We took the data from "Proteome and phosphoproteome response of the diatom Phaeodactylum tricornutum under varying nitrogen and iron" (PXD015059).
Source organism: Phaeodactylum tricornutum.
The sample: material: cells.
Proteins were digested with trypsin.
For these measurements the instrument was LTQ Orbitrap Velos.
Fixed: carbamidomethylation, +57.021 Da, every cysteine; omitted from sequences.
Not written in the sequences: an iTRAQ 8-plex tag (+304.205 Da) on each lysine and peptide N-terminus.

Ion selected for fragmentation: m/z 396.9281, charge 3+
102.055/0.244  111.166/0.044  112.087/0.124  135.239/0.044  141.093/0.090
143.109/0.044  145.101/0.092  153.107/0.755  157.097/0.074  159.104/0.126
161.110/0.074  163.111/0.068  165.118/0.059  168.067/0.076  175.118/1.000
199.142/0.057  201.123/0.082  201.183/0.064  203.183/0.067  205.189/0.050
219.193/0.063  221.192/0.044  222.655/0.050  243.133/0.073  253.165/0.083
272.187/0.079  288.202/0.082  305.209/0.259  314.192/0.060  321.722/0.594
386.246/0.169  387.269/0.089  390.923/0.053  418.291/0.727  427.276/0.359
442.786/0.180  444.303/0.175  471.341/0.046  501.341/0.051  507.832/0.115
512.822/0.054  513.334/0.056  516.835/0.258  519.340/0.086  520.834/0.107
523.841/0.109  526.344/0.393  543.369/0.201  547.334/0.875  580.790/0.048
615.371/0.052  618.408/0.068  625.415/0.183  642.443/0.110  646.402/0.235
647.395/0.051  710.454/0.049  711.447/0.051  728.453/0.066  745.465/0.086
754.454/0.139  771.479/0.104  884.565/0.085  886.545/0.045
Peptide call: IEVVLRR (fairly high, 95%)
PTMs: only the fixed ones; Intensity explained: 65%; Bonds covered: 5 of 6; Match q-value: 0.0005; Source protein: Uncharacterized protein (PHATRDRAFT_48573, B7G7Q5); Residues: 414-420; Organism: Phaeodactylum tricornutum; Observed mass: 1187.762 Da; Residues the ladder does not order: L5-R6
Ions assigned:
102.055/0.244[imm(E)]  111.166/0.044[unassigned]  112.087/0.124[imm(R-NH3)]  135.239/0.044[unassigned]  141.093/0.090[unassigned]
143.109/0.044[unassigned]  145.101/0.092[unassigned]  153.107/0.755[unassigned]  157.097/0.074[unassigned]  159.104/0.126[unassigned]
161.110/0.074[unassigned]  163.111/0.068[unassigned]  165.118/0.059[unassigned]  168.067/0.076[unassigned]  175.118/1.000[y_1]
199.142/0.057[int(VV)]  201.123/0.082[unassigned]  201.183/0.064[unassigned]  203.183/0.067[unassigned]  205.189/0.050[unassigned]
219.193/0.063[unassigned]  221.192/0.044[unassigned]  222.655/0.050[y_3 2+]  243.133/0.073[unassigned]  253.165/0.083[unassigned]
272.187/0.079[y_4 2+]  288.202/0.082[unassigned]  305.209/0.259[intact tag]  314.192/0.060[y_2-NH3]  321.722/0.594[y_5 2+]
386.246/0.169[y_6 2+]  387.269/0.089[unassigned]  390.923/0.053[precursor-H2O 3+]  418.291/0.727[b_1]  427.276/0.359[y_3-NH3]
442.786/0.180[unassigned]  444.303/0.175[y_3]  471.341/0.046[unassigned]  501.341/0.051[unassigned]  507.832/0.115[b_6 2+]
512.822/0.054[unassigned]  513.334/0.056[unassigned]  516.835/0.258[unassigned]  519.340/0.086[a_2]  520.834/0.107[unassigned]
523.841/0.109[unassigned]  526.344/0.393[y_4-NH3]  543.369/0.201[y_4]  547.334/0.875[b_2]  580.790/0.048[unassigned]
615.371/0.052[unassigned]  618.408/0.068[a_3]  625.415/0.183[y_5-NH3]  642.443/0.110[y_5]  646.402/0.235[b_3]
647.395/0.051[unassigned]  710.454/0.049[unassigned]  711.447/0.051[unassigned]  728.453/0.066[unassigned]  745.465/0.086[b_4]
754.454/0.139[y_6-NH3]  771.479/0.104[y_6]  884.565/0.085[unassigned]  886.545/0.045[unassigned]